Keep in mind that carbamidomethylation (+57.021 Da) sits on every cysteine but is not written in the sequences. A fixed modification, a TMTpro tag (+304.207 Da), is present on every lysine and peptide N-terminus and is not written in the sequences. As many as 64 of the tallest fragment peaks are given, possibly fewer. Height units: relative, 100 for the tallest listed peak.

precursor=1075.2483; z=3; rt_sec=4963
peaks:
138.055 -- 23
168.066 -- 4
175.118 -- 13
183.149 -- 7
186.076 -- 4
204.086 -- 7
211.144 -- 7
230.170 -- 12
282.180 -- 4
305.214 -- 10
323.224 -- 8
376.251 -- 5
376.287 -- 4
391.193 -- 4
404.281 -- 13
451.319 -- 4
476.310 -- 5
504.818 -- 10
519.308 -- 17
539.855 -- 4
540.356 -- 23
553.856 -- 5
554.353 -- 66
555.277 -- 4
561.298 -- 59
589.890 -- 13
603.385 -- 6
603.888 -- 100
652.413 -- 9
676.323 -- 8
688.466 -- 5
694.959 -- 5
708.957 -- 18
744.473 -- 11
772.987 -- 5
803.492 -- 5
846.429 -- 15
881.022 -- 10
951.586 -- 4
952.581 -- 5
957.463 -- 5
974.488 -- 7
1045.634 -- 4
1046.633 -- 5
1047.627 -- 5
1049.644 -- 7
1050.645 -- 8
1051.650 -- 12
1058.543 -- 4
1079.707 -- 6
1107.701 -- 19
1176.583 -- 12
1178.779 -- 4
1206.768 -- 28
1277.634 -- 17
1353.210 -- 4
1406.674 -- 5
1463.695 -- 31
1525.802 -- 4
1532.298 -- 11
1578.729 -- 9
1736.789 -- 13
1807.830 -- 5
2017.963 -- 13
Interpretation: VDKGVVPLAGTDGETTTQGLDGLSER
Confidence: 99%
Elemental formula: C125[13C]14H233N33[15N]4O49; Calculated monoisotopic mass: 3222.7229 Da; Error: +0.1 ppm; Share of listed intensity explained: 75%; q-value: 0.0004; Source protein: Fructose-bisphosphate aldolase C (ALDOC, P09972); Precursor neutral mass: 3222.723 Da; Stretches of unproven order: G19-L20, G22-L23, S24-E25
What each peak is: 175.118 [y1]; 391.193 [y3]; 561.298 [y5]; 676.323 [y6]; 846.429 [y8]; 974.488 [y9]; 1176.583 [y11]; 1277.634 [y12]; 1406.674 [y13]; 1463.695 [y14]; 1578.729 [y15]; 1736.789 [y17]; 1807.830 [y18]; 2017.963 [y20]; 1353.210 [y24^2]; 404.281 [b1]; 519.308 [b2]; 476.310 [b3^2]; 504.818 [b4^2]; 1107.701 [b5]; 554.353 [b5^2]; 1206.768 [b6]; 603.888 [b6^2]; 652.413 [b7^2]; 708.957 [b8^2]; 744.473 [b9^2]; 772.987 [b10^2]; 881.022 [b12^2]; 957.463 [y9-17]; 376.287 [a1]; 1079.707 [a5]; 1178.779 [a6]; 183.149 [int. PL-28]; 211.144 [int. PL]; 282.180 [int. PLA]; 555.277 [int. PLAGTD]; 688.466 [int. KGVV]; 305.214 [whole tag]

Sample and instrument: Sample: Homo sapiens. Peptides were generated by digestion with trypsin. Instrument: Orbitrap Exploris 480, HCD.